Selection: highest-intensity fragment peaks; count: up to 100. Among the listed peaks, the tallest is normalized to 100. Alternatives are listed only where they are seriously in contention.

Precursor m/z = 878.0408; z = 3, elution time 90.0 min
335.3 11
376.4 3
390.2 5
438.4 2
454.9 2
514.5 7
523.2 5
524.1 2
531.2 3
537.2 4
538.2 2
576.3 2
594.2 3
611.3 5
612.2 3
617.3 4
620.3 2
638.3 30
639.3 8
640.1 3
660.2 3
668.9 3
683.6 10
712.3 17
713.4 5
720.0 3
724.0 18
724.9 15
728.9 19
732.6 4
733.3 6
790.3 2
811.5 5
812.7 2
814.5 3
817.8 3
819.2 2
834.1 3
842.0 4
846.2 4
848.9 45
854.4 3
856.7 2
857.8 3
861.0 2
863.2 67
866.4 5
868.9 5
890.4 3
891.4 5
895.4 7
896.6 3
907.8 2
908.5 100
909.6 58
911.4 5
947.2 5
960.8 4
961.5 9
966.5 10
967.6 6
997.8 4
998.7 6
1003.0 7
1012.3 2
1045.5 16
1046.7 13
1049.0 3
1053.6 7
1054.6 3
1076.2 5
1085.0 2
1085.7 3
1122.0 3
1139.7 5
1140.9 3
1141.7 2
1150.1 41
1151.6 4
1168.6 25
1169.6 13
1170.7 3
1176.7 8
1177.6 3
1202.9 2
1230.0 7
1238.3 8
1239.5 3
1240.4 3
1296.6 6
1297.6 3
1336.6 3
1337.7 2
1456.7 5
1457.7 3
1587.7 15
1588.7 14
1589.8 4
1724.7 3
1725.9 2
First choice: (+229.16)-C(+57.02)FTPC(+57.02)ASDQC(+57.02)MHPVTFEC(+57.02)R
Probability: 0.99
Explained intensity: 63%; Cleavages seen: 15 of 18; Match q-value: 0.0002; Protein match: Uncharacterized protein (PAPYR_10317, A0ABQ8U800); Position in protein: 118-136; Organism: Paratrimastix pyriformis; Precursor neutral mass: 2631.101 Da; Order not shown by the fragments: F2-T3, P4-C5, C18-R19
Explained peaks: 335.3 y2 | 390.2 b1 | 611.3 y4 | 612.2 y4 M+1 | 638.3 b3 | 639.3 b3 M+1 | 668.9 y10^2+ | 712.3 y5 | 713.4 y5 M+1 | 724.0 y11-H2O^2+ | 728.9 b10^2+ | 811.5 y6 | 812.7 y6 M+1 | 834.1 y13^2+ | 863.2 b12^2+ | 895.4 b5 | 896.6 b5 M+1 | 908.5 y7 | 909.6 y7 M+1 | 966.5 b6 | 967.6 b6 M+1 | 1045.5 y8 | 1046.7 y8 M+1 | 1053.6 b7 | 1054.6 b7 M+1 | 1085.0 b16^2+ | 1122.0 y18^2+ | 1168.6 b8 | 1169.6 b8 M+1 | 1176.7 y9 | 1177.6 y9 M+1 | 1296.6 b9 | 1297.6 b9 M+1 | 1336.6 y10 | 1337.7 y10 M+1 | 1456.7 b10 | 1457.7 b10 M+1 | 1587.7 b11 | 1588.7 b11 M+1 | 1724.7 b12 | 1725.9 b12 M+1

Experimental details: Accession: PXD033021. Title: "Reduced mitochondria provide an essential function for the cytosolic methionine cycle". Origin (species): Paratrimastix pyriformis. Sample details: material: cells; tmt channels: differential centrifugation subcellular fractions (LOPIT). enzyme=trypsin. Spectra were recorded on Orbitrap Fusion using CID fragmentation. Expect fragment mass errors of up to 0.5 m/z.